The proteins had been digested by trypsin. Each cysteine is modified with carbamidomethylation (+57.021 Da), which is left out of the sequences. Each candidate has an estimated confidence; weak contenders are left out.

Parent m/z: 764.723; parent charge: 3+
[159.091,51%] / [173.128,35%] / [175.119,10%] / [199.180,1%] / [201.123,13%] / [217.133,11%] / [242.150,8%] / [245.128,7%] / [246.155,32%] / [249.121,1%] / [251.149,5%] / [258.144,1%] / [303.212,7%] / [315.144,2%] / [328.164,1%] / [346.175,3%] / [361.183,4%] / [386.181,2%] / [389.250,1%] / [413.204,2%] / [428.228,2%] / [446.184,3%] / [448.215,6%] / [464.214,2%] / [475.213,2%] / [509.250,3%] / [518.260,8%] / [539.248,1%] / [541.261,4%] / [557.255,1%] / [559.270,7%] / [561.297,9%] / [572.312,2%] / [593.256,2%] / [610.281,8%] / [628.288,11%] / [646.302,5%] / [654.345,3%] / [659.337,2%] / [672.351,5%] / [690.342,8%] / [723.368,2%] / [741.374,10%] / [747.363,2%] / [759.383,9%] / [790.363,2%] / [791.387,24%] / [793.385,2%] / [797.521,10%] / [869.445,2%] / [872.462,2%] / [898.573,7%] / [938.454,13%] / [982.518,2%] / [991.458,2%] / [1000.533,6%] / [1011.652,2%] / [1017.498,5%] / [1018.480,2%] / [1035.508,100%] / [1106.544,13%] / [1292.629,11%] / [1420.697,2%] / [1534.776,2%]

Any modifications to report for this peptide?
None to report.

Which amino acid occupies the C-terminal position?
That is arginine (R).

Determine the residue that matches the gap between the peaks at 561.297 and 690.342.
The observed gap, 129.045, agrees with the residue mass of glutamate (E), 129.043.

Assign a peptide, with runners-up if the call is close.
#1 SIGSETAIIQWAPFTELSDAR: 99%

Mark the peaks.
{"159.09": "immonium W", "173.13": "a2", "175.12": "y1", "201.12": "b2", "217.13": "internal PF-CO", "242.15": "internal IQ", "245.13": "internal PF", "246.16": "y2", "249.12": "internal FT", "258.14": "b3", "315.14": "internal QW", "328.16": "internal PFT-H2O", "346.18": "internal PFT", "361.18": "y3", "386.18": "internal QWA", "428.23": "internal IQW", "448.22": "y4", "509.25": "y9-H2O++", "518.26": "y9++", "557.26": "b6-H2O", "561.30": "y5", "628.29": "b7-H2O", "646.30": "b7", "690.34": "y6", "741.37": "b8-H2O", "759.38": "b8", "791.39": "y7", "872.46": "b9", "938.45": "y8", "982.52": "b10-H2O", "1000.53": "b10", "1017.50": "y9-H2O", "1018.48": "y9-NH3", "1035.51": "y9", "1106.54": "y10", "1292.63": "y11", "1420.70": "y12"}

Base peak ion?
For m/z 1035.508, the assignment is y9: the last 9 residues (PFTELSDAR), charge 1+.

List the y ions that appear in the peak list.
y1, y2, y3, y4, y5, y6, y7, y8, y9, y10, y11 and y12.